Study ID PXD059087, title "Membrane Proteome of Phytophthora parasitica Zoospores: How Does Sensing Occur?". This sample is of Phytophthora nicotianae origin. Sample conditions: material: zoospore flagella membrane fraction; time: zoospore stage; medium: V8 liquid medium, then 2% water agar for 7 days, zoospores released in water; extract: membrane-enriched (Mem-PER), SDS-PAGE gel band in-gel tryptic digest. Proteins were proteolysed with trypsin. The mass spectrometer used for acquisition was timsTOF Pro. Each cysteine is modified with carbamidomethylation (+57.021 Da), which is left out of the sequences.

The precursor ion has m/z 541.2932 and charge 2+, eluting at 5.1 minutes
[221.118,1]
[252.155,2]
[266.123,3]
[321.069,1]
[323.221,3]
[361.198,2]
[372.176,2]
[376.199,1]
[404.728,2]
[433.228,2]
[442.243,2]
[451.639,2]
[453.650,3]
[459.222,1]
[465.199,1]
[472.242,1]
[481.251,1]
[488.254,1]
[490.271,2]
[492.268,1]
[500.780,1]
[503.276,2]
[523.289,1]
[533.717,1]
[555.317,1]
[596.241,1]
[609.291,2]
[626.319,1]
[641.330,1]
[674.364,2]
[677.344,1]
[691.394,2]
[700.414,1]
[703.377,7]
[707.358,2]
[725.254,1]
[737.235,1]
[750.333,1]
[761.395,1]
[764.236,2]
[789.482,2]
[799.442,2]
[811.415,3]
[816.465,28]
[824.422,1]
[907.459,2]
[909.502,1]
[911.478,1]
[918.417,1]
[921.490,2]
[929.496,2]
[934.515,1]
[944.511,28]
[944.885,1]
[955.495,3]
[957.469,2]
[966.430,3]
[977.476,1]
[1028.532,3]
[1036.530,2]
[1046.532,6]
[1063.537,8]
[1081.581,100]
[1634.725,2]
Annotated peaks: y4 490.271, y6 703.377, y7 816.465, y8 944.511, b2 266.123, b6 691.394, b8 907.459, y4-H2O 472.242, y7-NH3 799.442, b3-H2O 361.198, b6-NH3 674.364, p 1081.581
Ranking:
1. HQLNVVTDR | confident, 99%
Modified residues: none; Share of listed intensity explained: 65%; Cleavages seen: 6 of 8; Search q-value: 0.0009; Precursor neutral mass: 1080.572 Da; Order not fixed by the main ion series: N4-V5, T7-D8